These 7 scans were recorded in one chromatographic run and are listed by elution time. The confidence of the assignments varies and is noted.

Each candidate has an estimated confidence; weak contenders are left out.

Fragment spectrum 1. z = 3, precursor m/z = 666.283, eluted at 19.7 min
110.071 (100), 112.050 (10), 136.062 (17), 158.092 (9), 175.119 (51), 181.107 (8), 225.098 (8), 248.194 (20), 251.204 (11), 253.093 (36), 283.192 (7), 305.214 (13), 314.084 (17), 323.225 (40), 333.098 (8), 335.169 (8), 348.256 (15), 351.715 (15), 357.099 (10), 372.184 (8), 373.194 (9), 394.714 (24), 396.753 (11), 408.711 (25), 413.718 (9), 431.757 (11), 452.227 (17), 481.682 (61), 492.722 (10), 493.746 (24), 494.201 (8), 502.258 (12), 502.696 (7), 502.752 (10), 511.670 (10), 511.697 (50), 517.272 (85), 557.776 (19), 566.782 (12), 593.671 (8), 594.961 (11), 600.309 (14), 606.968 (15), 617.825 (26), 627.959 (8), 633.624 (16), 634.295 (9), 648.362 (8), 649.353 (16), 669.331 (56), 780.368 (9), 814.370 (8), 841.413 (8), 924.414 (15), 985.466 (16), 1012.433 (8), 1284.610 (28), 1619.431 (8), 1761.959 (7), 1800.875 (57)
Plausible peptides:
* [+304.2071]-HDTSASTQS[+79.9663]T[+79.9663]PASSR	50%
* [+304.2071]-HDTSAST[+79.9663]QST[+79.9663]PASSR	45%
Ion assignments (top candidate):
* 175.119 = y1
* 517.272 = y5
* 373.194 = b4^2
* 408.711 = b5^2
* 452.227 = b6^2
* 502.752 = b7^2
* 566.782 = b8^2
* 158.092 = y1-NH3
* 600.309 = y6-H3PO4
* 493.746 = b7-H2O^2
* 557.776 = b8-H2O^2
* 633.624 = prec-H3PO4^3
* 110.071 = imm H
* 305.214 = cleaved tag

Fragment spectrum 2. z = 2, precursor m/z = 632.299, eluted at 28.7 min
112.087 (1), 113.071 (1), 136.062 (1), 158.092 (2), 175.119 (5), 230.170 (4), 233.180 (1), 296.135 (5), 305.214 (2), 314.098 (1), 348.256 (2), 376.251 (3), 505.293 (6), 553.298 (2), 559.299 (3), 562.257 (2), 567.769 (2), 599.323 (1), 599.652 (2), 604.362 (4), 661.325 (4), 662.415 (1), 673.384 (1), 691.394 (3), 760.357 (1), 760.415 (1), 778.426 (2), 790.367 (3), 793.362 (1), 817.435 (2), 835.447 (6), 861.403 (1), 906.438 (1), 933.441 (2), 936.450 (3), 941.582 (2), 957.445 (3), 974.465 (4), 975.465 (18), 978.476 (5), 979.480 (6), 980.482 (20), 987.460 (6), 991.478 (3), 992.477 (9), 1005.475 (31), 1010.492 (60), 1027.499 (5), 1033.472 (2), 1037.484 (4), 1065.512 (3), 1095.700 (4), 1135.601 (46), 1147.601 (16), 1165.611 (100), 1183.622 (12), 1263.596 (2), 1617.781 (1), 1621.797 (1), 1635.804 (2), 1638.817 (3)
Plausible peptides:
* [+304.2071]-AEVSSGSS[+79.9663]R	55%
* [+304.2071]-AEVSSGS[+79.9663]SR	30%
Ion assignments (top candidate):
* 175.119 = y1
* 376.251 = b1
* 505.293 = b2
* 604.362 = b3
* 691.394 = b4
* 778.426 = b5
* 835.447 = b6
* 158.092 = y1-NH3
* 562.257 = y6-H3PO4
* 661.325 = y7-H3PO4
* 790.367 = y8-H3PO4
* 673.384 = b4-H2O
* 760.415 = b5-H2O
* 817.435 = b6-H2O
* 348.256 = a1
* 1263.596 = prec
* 112.087 = imm R-NH3
* 305.214 = cleaved tag

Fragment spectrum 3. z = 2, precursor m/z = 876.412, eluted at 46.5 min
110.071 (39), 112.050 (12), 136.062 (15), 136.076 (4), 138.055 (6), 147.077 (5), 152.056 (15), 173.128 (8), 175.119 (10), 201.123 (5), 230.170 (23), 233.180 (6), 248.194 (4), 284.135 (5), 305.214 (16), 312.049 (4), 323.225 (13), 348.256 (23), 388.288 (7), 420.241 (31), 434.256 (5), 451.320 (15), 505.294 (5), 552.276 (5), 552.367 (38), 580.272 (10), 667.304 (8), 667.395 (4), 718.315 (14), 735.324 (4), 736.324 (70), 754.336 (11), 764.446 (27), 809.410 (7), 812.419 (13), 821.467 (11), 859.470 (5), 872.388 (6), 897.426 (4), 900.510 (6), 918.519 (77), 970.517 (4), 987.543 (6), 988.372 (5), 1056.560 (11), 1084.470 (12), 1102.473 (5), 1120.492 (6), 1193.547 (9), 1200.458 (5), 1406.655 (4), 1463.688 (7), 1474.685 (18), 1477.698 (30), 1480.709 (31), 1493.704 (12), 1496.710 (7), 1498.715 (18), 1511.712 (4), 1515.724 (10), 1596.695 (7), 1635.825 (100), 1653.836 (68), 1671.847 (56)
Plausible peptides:
* [+304.2071]-DC[+57.0215]SS[+79.9663]PGPDTK[+304.2071]	99%
Cleavages seen: 9 of 9
Ion assignments:
* 451.320 = y1
* 552.367 = y2
* 667.395 = y3
* 764.446 = y4
* 821.467 = y5
* 918.519 = y6
* 420.241 = b1
* 580.272 = b2
* 667.304 = b3
* 988.372 = b6
* 1200.458 = b8
* 900.510 = y6-H2O
* 987.543 = y7-H3PO4
* 736.324 = b4-H3PO4
* 1102.473 = b8-H3PO4
* 552.276 = a2
* 305.214 = cleaved tag

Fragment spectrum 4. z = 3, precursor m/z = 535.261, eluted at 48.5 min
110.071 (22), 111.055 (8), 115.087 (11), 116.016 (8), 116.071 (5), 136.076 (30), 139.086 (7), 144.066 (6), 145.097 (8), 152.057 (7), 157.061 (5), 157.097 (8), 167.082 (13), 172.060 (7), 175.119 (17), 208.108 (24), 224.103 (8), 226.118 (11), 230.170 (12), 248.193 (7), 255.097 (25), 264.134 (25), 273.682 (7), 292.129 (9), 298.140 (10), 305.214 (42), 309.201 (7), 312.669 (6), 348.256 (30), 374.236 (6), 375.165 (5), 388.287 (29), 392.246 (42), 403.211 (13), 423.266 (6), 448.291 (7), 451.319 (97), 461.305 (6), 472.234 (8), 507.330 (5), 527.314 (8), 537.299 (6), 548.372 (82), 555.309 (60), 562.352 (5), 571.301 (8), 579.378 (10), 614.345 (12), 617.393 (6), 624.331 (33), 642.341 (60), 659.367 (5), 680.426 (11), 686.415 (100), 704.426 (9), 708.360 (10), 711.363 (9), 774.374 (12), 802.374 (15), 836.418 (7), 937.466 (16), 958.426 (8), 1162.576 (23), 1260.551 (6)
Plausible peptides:
* [+304.2071]-SYSC[+57.0215]SS[+79.9663]PK[+304.2071]	98%
Cleavages seen: 6 of 7
Ion assignments:
* 451.319 = y1
* 548.372 = y2
* 392.246 = b1
* 555.309 = b2
* 642.341 = b3
* 802.374 = b4
* 617.393 = y3-H3PO4
* 309.201 = y3-H3PO4^2
* 704.426 = y4-H3PO4
* 537.299 = b2-H2O
* 624.331 = b3-H2O
* 958.426 = b6-H3PO4
* 527.314 = a2
* 614.345 = a3
* 774.374 = a4
* 136.076 = imm Y
* 305.214 = cleaved tag

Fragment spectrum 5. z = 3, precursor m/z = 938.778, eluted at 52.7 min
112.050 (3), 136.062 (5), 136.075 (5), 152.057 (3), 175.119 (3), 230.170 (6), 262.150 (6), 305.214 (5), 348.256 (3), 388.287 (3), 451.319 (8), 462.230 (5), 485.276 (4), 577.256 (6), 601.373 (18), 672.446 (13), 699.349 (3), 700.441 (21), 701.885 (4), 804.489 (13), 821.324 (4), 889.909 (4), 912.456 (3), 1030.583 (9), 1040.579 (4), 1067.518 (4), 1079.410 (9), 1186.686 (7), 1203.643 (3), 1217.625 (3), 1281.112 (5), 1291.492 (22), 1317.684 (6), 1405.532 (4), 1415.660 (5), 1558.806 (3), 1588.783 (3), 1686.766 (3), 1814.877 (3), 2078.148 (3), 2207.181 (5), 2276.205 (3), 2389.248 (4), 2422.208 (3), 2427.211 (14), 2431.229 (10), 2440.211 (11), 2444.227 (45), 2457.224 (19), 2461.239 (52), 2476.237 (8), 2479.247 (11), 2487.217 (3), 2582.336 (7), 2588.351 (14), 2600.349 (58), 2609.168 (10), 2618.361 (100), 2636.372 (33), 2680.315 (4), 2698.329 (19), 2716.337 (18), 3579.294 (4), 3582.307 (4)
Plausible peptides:
* [+42.0106]-S[+79.9663]VNSEK[+304.2071]SS[+79.9663]SSERPEPQQK[+304.2071]	20%
* [+42.0106]-S[+79.9663]VNSEK[+304.2071]SSS[+79.9663]SERPEPQQK[+304.2071]	20%
* [+42.0106]-S[+79.9663]VNSEK[+304.2071]S[+79.9663]SSSERPEPQQK[+304.2071]	15%
* [+42.0106]-SVNS[+79.9663]EK[+304.2071]SS[+79.9663]SSERPEPQQK[+304.2071]	10%
* something else	35%
Ion assignments (top candidate):
* 451.319 = y1
* 804.489 = y4
* 1030.583 = y6
* 1186.686 = y7
* 701.885 = y9^2
* 1558.806 = y11-H3PO4
* 2078.148 = y13-H3PO4
* 2207.181 = y14-H3PO4
* 1686.766 = b12-H3PO4
* 305.214 = cleaved tag

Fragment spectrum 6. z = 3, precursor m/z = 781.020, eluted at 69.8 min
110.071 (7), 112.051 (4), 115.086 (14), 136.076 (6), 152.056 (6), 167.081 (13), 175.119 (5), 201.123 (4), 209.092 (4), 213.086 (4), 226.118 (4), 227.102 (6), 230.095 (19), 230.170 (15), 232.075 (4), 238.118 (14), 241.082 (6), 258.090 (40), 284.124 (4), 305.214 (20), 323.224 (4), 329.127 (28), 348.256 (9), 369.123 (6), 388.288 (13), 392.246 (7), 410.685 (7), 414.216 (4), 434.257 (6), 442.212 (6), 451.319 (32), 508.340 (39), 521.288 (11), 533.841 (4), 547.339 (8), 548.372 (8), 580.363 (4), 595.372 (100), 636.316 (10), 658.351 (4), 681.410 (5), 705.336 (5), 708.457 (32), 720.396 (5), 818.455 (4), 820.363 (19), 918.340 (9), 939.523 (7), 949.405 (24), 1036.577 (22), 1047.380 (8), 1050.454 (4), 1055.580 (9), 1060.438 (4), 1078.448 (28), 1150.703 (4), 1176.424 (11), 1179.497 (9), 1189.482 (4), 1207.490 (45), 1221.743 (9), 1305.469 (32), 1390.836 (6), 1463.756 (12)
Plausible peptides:
* [+304.2071]-SEDS[+79.9663]DEEEPC[+57.0215]AISGK[+304.2071]	99%
Cleavages seen: 12 of 14
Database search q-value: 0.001
Ion assignments:
* 451.319 = y1
* 508.340 = y2
* 595.372 = y3
* 708.457 = y4
* 939.523 = y6
* 1036.577 = y7
* 392.246 = b1
* 521.288 = b2
* 636.316 = b3
* 918.340 = b5
* 1047.380 = b6
* 1176.424 = b7
* 1305.469 = b8
* 705.336 = b4-H3PO4
* 820.363 = b5-H3PO4
* 949.405 = b6-H3PO4
* 1078.448 = b7-H3PO4
* 1207.490 = b8-H3PO4
* 201.123 = IS internal
* 209.092 = EP-H2O internal
* 227.102 = EP internal
* 230.095 = PC[+57.0215]-CO internal
* 232.075 = C[+57.0215]A internal
* 258.090 = PC[+57.0215] internal
* 329.127 = PC[+57.0215]A internal
* 442.212 = PC[+57.0215]AI internal
* 305.214 = cleaved tag

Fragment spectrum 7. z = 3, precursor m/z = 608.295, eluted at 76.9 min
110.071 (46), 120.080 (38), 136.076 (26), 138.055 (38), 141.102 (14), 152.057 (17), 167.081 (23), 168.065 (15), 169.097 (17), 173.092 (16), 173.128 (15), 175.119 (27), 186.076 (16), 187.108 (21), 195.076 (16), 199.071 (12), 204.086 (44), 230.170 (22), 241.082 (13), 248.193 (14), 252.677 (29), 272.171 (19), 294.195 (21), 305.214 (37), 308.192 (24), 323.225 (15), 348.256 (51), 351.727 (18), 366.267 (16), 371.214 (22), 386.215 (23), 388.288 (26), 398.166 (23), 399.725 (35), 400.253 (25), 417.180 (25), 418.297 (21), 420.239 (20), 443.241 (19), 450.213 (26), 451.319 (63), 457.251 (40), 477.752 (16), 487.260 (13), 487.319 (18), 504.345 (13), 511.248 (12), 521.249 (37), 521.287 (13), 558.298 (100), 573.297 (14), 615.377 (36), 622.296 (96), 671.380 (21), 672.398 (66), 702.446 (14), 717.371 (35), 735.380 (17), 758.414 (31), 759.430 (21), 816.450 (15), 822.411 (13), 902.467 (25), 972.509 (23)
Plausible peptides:
* [+304.2071]-LS[+79.9663]QGSGSSITAAGM[+15.9949]R	99%
Cleavages seen: 7 of 14
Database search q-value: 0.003
Ion assignments:
* 175.119 = y1
* 450.213 = y4
* 521.249 = y5
* 622.296 = y6
* 735.380 = y7
* 822.411 = y8
* 418.297 = b1
* 386.215 = y4-CH4SO
* 457.251 = y5-CH4SO
* 558.298 = y6-CH4SO
* 671.380 = y7-CH4SO
* 717.371 = y7-H2O
* 758.414 = y8-CH4SO
* 902.467 = y10-CH4SO
* 487.319 = b2-H3PO4
* 615.377 = b3-H3PO4
* 672.398 = b4-H3PO4
* 759.430 = b5-H3PO4
* 816.450 = b6-H3PO4
* 305.214 = cleaved tag

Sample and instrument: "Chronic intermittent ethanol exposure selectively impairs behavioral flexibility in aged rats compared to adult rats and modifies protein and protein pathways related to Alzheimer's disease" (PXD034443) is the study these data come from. Material from Rattus norvegicus was analysed. Recorded for this sample: material: hippocampus; time: aged (70 weeks old at start); extract: phosphopeptide enrichment; tmt mix: ethanol gavage and water gavage rats; fraction: 11. Enzymatic digestion was performed using trypsin. Measured on Q Exactive HF.